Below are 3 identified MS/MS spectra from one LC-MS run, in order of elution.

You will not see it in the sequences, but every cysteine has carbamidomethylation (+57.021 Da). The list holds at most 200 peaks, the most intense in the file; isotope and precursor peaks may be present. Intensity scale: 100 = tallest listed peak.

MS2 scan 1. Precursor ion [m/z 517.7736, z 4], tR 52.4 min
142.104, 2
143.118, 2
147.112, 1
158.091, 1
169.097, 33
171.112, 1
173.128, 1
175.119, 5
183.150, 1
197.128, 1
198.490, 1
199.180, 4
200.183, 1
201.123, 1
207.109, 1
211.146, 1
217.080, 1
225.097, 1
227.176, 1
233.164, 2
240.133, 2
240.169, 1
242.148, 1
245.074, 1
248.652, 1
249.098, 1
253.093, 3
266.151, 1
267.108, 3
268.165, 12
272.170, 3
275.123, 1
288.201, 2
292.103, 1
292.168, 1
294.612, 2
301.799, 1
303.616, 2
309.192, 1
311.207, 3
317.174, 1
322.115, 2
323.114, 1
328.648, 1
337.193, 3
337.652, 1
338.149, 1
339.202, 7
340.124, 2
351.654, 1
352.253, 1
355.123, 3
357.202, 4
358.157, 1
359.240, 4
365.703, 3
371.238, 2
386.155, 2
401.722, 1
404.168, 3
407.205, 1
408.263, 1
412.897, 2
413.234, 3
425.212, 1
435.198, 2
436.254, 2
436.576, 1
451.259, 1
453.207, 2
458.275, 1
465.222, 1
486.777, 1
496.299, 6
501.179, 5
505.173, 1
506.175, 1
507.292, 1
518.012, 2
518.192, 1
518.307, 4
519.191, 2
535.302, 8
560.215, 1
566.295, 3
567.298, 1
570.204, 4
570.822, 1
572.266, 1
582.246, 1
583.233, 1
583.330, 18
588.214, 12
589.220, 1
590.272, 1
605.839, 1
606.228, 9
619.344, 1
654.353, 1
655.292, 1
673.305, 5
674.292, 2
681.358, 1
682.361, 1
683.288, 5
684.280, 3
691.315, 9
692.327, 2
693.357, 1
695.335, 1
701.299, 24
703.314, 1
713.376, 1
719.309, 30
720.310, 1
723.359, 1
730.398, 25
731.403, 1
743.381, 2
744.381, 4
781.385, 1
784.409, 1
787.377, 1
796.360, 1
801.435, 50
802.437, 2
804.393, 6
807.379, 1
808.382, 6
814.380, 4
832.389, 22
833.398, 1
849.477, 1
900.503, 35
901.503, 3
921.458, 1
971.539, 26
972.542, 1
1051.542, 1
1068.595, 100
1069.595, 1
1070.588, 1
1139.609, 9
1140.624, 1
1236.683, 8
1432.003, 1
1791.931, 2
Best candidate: EHHDSLLPAPAVAFSHALR
Est. probability: 99%
Explained peaks: 175.119: y1+, 288.201: y2+, 359.240: y3+, 496.299: y4+, 248.652: y4++, 583.330: y5+, 292.168: y5++, 730.398: y6+, 365.703: y6++, 801.435: y7+, 900.503: y8+, 971.539: y9+, 1068.595: y10+, 1236.683: y12+, 412.897: y12+++, 267.108: b2+, 404.168: b3+, 606.228: b5+, 303.616: b5++, 719.309: b6+, 832.389: b7+, 465.222: b8++, 743.381: b14++, 158.091: y1-NH3+, 713.376: y6-NH3+, 784.409: y7-NH3+, 249.098: b2-H2O+, 386.155: b3-H2O+, 501.179: b4-H2O+, 588.214: b5-H2O+, 294.612: b5-H2O++, 701.299: b6-H2O+, 814.380: b7-H2O+, 691.315: a6+, 804.393: a7+, 143.118: internal AV-CO, 169.097: internal PA, 171.112: internal AV, 173.128: internal SL-CO, 183.150: internal LP-CO, 199.180: internal LL-CO, 201.123: internal SL, 211.146: internal LP, 225.097: internal SH, 227.176: internal LL, 240.133: internal APA, 242.148: internal AVA, 253.093: internal HD, 266.151: internal PAP, 268.165: internal PAV, 275.123: internal HH, 322.115: internal HDS-H2O, 339.202: internal APAV, 340.124: internal HDS, 436.254: internal PAPAV, 453.207: internal HDSL, 507.292: internal PAPAVA, 200.183: internal LL-CO M+1, 589.220: b5-H2O+ M+1, 720.310: b6+ M+1, 731.403: y6+ M+1, 802.437: y7+ M+1, 833.398: b7+ M+1, 901.503: y8+ M+1, 972.542: y9+ M+1, 1069.595: y10+ M+1

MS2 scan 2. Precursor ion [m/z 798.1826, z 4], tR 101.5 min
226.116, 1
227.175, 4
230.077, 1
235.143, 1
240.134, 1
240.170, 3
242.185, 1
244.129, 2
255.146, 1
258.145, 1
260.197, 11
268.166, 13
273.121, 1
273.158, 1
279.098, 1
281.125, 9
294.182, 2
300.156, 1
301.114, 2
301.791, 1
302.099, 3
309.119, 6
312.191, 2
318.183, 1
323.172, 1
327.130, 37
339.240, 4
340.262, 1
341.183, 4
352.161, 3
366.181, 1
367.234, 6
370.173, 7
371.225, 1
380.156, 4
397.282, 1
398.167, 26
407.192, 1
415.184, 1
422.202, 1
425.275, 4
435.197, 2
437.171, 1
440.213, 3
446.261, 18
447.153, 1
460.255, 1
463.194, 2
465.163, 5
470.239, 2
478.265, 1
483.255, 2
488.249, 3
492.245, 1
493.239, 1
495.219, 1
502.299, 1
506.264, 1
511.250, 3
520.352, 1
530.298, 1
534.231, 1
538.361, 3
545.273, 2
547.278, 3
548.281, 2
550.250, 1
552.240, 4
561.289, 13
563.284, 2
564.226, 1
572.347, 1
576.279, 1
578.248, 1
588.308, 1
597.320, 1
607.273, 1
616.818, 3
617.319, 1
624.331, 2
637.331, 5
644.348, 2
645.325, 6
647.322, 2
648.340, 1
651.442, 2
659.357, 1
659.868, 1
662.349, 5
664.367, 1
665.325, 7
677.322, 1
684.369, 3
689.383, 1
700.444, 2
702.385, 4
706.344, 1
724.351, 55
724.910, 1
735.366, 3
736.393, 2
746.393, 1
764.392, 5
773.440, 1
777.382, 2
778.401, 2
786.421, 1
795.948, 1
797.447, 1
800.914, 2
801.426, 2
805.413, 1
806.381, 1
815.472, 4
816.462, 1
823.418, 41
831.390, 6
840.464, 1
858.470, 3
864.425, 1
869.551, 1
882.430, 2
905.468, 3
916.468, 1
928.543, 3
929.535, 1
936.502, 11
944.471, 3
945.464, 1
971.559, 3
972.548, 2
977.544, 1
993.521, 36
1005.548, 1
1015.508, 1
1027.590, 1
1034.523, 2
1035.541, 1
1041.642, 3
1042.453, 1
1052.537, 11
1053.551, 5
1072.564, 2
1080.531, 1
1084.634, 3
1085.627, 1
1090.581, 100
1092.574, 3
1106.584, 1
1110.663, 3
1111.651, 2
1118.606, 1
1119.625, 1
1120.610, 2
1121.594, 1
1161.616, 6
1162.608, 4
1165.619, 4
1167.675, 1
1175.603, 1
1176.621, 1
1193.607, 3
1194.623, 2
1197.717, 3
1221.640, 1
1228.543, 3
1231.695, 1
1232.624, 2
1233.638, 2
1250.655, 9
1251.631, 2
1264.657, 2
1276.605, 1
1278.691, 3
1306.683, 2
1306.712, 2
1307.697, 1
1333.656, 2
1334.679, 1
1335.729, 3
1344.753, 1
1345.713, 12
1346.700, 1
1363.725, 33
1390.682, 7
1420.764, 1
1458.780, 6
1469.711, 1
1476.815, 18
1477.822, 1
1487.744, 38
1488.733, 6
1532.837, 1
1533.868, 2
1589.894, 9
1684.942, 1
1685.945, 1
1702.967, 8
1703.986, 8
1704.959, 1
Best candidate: AVSTFGVDKFPTLILLPGGDAPGLVYDGEIK
Est. probability: 99%
Explained peaks: 260.197: y2+, 446.261: y4+, 561.289: y5+, 724.351: y6+, 823.418: y7+, 936.502: y8+, 993.521: y9+, 1090.581: y10+, 1161.616: y11+, 1333.656: y13+, 1390.682: y14+, 1487.744: y15+, 800.914: y16++, 258.145: b3+, 506.264: b5+, 563.284: b6+, 662.349: b7+, 777.382: b8+, 905.468: b9+, 1052.537: b10+, 1250.655: b12+, 1363.725: b13+, 1476.815: b14+, 1589.894: b15+, 1702.967: b16+, 242.185: y2-H2O+, 371.225: y3-H2O+, 706.344: y6-H2O+, 805.413: y7-H2O+, 806.381: y7-NH3+, 1072.564: y10-H2O+, 1469.711: y15-H2O+, 735.366: y15-H2O++, 240.134: b3-H2O+, 341.183: b4-H2O+, 488.249: b5-H2O+, 545.273: b6-H2O+, 644.348: b7-H2O+, 1034.523: b10-H2O+, 1232.624: b12-H2O+, 616.818: b12-H2O++, 1345.713: b13-H2O+, 1346.700: b13-NH3+, 1458.780: b14-H2O+, 1118.606: b23-H2O++, 1306.712: b26-NH3++, 478.265: a5+, 1335.729: a13+, 227.175: internal LI, 230.077: internal GGD, 244.129: internal DK, 268.166: internal LPG, 279.098: internal YD, 294.182: internal PTL-H2O, 300.156: internal GEI, 301.114: internal GGDA, 302.099: internal DGE, 312.191: internal PTL, 327.130: internal PGGD, 340.262: internal LIL, 367.234: internal PGLV, 398.167: internal PGGDA, 415.184: internal DGEI, 425.275: internal PTLI, 465.163: internal YDGE, 495.219: internal PGGDAP, 530.298: internal PGLVY, 538.361: internal PTLIL, 645.325: internal PGLVYD, 651.442: internal PTLILL, 617.319: b12-H2O++ M+1, 1477.822: b14+ M+1

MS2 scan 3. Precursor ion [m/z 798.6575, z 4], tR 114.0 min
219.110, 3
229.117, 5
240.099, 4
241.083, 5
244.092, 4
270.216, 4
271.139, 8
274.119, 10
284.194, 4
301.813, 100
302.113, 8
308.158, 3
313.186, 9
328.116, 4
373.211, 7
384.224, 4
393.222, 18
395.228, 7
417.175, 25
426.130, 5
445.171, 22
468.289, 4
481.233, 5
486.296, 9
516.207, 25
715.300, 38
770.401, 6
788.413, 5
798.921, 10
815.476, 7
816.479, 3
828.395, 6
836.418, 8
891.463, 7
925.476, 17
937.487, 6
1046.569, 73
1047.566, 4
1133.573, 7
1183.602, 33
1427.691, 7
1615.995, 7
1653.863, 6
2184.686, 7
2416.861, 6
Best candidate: (ac)-TDWAQALVLDQQQIIQDHPIGTGLDAFR
Est. probability: 90%
Explained peaks: 393.222: y3+, 836.418: y8+, 1046.569: y10+, 1183.602: y11+, 770.401: y14++, 445.171: b3+, 516.207: b4+, 715.300: b6+, 828.395: b7+, 241.083: b2-H2O+, 417.175: a3+, 219.110: internal AF, 229.117: internal LD, 244.092: internal DQ, 271.139: internal AQA, 274.119: internal DW-CO, 284.194: internal ALV, 302.113: internal DW, 313.186: internal QAL, 384.224: internal AQAL, 1047.566: y10+ M+1

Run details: Taxonomy: Sordaria macrospora. Sample details: strain: R19027 (wild type); genotype: wild type; genome: PRJNA391581; material: mycelium; time: 7 days; medium: BMM liquid medium; method: trypsin digestion, pH 8. The protease here was trypsin.